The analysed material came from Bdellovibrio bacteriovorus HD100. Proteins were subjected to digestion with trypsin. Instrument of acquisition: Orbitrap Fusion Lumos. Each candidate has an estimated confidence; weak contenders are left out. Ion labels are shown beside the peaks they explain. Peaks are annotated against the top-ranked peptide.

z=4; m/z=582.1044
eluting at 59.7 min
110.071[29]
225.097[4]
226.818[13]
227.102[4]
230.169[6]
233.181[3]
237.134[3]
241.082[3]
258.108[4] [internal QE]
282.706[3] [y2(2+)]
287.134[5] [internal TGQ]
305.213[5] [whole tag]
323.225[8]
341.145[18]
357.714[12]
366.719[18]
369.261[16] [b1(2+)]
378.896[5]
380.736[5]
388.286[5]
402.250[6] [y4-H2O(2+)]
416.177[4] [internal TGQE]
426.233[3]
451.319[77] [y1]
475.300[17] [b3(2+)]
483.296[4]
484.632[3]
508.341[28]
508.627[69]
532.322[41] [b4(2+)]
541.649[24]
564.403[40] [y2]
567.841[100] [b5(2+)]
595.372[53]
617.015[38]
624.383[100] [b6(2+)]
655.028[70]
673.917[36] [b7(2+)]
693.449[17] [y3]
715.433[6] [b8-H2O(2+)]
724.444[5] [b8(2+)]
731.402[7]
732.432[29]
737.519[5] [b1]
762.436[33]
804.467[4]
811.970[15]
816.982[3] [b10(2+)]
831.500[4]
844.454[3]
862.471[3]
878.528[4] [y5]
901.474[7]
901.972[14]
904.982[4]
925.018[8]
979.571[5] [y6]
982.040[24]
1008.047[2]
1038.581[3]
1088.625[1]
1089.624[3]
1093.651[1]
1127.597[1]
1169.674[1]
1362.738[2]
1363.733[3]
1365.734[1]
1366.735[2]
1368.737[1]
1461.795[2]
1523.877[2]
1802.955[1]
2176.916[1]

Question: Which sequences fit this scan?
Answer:
- (tmtpro)-K(tmtpro)PDNALVTGQELK(tmtpro)	99%

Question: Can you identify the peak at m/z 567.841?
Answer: The signal at m/z 567.841 corresponds to b5(2+), namely the first 5 residues (KPDNA), charge 2+.

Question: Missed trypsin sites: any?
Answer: Missed cleavages: none.